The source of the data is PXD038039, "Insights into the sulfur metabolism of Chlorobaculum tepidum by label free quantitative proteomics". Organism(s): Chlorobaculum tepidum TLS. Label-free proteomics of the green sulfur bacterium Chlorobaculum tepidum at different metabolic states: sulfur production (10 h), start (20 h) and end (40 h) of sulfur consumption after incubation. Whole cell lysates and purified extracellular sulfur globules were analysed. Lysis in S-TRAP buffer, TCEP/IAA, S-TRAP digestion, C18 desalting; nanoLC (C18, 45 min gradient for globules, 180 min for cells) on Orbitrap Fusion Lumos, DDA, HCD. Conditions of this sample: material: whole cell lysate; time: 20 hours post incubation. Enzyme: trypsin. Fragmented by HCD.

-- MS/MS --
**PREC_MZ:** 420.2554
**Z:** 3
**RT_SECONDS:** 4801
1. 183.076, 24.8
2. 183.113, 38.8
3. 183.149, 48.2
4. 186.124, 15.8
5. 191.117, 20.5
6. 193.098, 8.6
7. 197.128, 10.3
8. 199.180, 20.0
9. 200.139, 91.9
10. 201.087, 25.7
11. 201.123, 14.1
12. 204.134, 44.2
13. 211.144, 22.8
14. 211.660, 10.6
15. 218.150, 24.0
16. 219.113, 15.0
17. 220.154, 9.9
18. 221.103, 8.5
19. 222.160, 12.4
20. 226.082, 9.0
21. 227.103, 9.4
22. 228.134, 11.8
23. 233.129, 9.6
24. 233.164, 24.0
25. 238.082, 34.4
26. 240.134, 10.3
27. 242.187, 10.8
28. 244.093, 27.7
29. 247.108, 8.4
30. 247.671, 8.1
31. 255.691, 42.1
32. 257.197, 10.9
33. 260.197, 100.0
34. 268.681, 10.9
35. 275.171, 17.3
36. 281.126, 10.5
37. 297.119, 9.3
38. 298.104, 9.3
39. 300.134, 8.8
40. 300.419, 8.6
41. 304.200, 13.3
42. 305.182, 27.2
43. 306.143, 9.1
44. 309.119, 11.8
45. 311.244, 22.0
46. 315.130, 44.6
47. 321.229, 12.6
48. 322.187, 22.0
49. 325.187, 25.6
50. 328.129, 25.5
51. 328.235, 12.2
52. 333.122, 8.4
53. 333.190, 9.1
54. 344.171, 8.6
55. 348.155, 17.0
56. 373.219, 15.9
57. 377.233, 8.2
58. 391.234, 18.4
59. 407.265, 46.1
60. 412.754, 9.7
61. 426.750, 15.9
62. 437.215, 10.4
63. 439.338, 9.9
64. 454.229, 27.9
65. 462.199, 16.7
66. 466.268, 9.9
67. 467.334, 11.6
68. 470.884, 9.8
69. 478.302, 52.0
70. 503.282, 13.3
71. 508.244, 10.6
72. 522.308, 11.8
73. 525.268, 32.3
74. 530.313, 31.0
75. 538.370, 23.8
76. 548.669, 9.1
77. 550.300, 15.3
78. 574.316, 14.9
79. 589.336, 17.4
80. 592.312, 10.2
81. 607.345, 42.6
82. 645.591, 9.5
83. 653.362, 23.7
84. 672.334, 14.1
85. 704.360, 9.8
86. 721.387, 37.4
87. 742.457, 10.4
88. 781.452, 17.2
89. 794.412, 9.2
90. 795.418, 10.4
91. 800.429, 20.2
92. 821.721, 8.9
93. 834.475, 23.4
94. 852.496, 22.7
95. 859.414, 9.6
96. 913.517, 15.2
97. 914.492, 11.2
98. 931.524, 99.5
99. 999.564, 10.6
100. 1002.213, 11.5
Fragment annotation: {"260.197": "y2 +LK", "407.265": "y3 +F", "204.134": "y3(2+)", "478.302": "y4 +A", "607.345": "y5 +E", "721.387": "y6 +N", "834.475": "y7 +L", "931.524": "y8 +P", "466.268": "y8(2+)", "530.313": "y9(2+) +K", "200.139": "b2 +AK", "328.235": "b3 +K", "538.370": "b5 +PL", "781.452": "b7 +NE", "391.234": "b7(2+)", "852.496": "b8 +A", "426.750": "b8(2+)", "999.564": "b9 +F", "242.187": "y2-H2O", "589.336": "y5-H2O", "704.360": "y6-NH3", "913.517": "y8-H2O", "914.492": "y8-NH3", "183.113": "b2-NH3", "297.119": "NEA-H2O internal", "315.130": "NEA internal", "325.187": "PLN internal", "348.155": "EAF internal", "454.229": "PLNE internal", "462.199": "NEAF internal", "467.334": "KKPL internal", "525.268": "PLNEA internal", "672.334": "PLNEAF internal"}
Possible identities:
  AKKPLNEAFLK (secure, 99%)
Mods: none; Elemental formula: C59H99N15O15; Calculated mass: 1257.7445 Da; Precursor error: -0.1 ppm; Matched intensity: 50%; Species: Chlorobaculum tepidum; Precursor neutral mass: 1257.744 Da